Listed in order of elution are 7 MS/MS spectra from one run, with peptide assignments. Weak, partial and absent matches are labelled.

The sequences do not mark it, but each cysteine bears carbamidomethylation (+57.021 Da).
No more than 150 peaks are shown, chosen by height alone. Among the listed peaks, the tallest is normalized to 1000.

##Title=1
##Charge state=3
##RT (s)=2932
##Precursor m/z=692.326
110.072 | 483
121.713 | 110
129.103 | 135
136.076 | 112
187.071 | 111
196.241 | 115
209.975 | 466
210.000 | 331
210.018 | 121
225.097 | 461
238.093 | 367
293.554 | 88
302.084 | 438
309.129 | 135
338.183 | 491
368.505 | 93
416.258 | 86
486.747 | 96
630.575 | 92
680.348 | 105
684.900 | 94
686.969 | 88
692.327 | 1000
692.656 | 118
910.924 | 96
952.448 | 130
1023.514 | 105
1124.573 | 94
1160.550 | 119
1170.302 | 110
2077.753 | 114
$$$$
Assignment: unidentified

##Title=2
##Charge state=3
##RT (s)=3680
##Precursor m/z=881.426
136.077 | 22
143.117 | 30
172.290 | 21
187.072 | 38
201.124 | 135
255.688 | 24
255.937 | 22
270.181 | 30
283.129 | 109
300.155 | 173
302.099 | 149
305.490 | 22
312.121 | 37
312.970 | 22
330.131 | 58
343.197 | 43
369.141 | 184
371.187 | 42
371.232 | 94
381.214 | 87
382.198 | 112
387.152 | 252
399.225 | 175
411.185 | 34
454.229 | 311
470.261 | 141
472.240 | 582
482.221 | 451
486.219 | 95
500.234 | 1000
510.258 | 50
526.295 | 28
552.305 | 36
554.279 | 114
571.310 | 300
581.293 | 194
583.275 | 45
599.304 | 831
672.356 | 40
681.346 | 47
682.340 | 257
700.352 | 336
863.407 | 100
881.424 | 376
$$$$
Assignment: unidentified

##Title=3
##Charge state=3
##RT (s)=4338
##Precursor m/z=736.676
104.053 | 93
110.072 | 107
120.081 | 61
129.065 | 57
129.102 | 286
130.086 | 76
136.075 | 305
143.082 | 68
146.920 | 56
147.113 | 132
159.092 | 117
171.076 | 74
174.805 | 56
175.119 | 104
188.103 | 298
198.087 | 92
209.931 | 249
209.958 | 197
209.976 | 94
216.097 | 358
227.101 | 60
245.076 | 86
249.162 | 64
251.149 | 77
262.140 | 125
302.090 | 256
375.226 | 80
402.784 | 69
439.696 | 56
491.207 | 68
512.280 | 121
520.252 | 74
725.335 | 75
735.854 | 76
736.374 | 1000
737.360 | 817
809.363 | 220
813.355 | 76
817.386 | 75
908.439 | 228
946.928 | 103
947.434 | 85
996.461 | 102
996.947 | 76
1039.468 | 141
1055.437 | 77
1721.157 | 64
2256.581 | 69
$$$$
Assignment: not identified

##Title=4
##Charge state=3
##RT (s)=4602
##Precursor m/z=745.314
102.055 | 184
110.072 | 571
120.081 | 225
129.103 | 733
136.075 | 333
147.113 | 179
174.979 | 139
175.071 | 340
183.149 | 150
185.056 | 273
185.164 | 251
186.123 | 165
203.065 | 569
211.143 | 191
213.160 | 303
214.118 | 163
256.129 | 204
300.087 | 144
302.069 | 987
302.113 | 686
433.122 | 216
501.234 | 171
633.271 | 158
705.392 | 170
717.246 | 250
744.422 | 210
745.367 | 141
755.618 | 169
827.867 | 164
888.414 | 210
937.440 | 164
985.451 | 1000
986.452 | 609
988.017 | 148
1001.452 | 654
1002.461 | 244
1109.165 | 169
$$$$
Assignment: unidentified

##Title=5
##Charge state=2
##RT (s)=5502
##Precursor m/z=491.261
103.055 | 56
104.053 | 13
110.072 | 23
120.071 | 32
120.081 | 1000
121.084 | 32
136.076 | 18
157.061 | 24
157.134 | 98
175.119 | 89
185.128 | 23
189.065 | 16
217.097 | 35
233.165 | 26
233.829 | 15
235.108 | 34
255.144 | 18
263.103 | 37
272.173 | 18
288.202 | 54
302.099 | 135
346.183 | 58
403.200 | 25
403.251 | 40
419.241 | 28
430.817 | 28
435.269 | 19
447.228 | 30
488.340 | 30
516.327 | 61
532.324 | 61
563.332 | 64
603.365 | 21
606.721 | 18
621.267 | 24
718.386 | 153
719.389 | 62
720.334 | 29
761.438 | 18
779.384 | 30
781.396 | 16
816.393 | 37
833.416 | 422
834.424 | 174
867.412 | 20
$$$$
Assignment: TNFSLFPR
Match probability: 50%
Competing matches: something unlisted (50%)
Explained peaks:
y1: 175.119
y2: 272.173
y3: 419.241
y4: 532.324
y2-NH3: 255.144
internal FS-H2O: 217.097
internal FS: 235.108
immonium F: 120.081
immonium F 13C: 121.084

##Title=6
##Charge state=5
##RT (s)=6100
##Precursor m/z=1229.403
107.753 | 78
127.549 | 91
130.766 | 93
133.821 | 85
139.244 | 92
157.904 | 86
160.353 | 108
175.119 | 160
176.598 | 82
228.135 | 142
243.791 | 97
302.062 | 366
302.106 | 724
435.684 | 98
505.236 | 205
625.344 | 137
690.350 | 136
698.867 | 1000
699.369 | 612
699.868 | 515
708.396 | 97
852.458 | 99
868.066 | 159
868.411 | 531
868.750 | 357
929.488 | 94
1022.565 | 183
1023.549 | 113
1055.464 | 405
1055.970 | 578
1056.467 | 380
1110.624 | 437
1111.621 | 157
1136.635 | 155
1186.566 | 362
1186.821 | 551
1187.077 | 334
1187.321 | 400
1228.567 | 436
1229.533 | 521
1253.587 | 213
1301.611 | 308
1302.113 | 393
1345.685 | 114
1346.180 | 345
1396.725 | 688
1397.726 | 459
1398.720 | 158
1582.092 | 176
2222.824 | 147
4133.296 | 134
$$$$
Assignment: no confident match

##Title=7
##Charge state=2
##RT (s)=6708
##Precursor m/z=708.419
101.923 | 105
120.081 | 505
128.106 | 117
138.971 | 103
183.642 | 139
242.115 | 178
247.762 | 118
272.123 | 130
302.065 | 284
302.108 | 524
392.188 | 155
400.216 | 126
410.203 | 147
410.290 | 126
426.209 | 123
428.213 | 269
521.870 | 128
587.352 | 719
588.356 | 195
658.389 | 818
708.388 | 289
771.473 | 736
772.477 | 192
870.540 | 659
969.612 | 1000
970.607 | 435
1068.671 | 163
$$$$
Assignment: KESLSIVAEAVLR selected as M+1
Match probability: 40%
Competing matches: something unlisted (60%)
Explained peaks:
y5: 587.352
y8: 870.540
b6: 658.389
internal AEA: 272.123
y5 13C: 588.356

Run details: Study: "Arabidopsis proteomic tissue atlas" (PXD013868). The sample was prepared from Arabidopsis thaliana. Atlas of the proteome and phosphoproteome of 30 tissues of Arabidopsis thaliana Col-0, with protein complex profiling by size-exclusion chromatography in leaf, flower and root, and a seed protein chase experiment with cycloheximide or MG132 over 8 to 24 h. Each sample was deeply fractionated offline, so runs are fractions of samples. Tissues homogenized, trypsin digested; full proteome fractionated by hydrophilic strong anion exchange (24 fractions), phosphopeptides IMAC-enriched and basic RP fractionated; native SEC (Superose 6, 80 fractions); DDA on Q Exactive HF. Sample details: strain: Columbia-0; genotype: wild type. The proteins had been digested by trypsin. Run on Q Exactive HF, fragmented with HCD.